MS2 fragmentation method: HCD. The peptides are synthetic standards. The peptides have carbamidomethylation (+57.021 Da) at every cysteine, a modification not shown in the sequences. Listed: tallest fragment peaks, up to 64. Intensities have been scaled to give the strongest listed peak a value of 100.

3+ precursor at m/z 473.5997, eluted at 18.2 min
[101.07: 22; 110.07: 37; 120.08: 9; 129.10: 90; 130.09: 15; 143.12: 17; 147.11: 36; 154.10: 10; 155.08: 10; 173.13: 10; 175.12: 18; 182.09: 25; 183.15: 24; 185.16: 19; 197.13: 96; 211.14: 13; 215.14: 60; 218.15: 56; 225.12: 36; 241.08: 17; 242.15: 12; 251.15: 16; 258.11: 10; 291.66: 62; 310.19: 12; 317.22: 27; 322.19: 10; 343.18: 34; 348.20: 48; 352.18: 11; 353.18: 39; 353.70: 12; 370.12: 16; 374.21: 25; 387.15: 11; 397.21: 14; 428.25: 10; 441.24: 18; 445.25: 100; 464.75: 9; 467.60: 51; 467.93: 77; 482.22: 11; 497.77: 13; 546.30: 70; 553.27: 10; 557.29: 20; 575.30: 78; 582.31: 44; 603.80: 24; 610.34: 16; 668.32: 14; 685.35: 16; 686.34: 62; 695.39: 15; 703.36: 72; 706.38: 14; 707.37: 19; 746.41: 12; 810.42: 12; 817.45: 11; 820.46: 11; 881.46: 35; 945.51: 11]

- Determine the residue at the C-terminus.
  Arginine, symbol R.

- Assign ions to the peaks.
  y1+ +R 175.12 | y3+ +AQ 374.21 | y4+ +A 445.25 | y5+ +H 582.31 | y5++ 291.66 | y6+ +L 695.39 | y6++ 348.20 | y7+ +D 810.42 | y8+ +A 881.46 | y9++ +I 497.77 | y10++ +P 546.30 | b2-H2O+ 182.09 | b3-H2O+ 310.19 | b7-NH3+ 707.37 | b7-H2O++ 353.70 | b8-NH3+ 820.46 | a1+ 101.07 | precursor-H2O+++ 467.60 | precursor-NH3+++ 467.93 | internal-PI-CO 183.15 | internal-PI 211.14 | internal-LH 251.15 | internal-LHA 322.19 | internal-PIAD 397.21 | H immonium 110.07

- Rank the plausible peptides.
  QAKPIADLHAAQR (very high)

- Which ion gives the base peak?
  The ion y4+ accounts for m/z 445.25: the last 4 residues (AAQR), charge 1+.

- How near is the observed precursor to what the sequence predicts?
  Error in ppm: -1.2 (calculated m/z 473.6003).

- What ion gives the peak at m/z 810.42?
  m/z 810.42 represents y7+, namely the last 7 residues (DLHAAQR), charge 1+.

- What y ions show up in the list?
  y1, y3, y4, y5, y6, y7, y8, y9 and y10.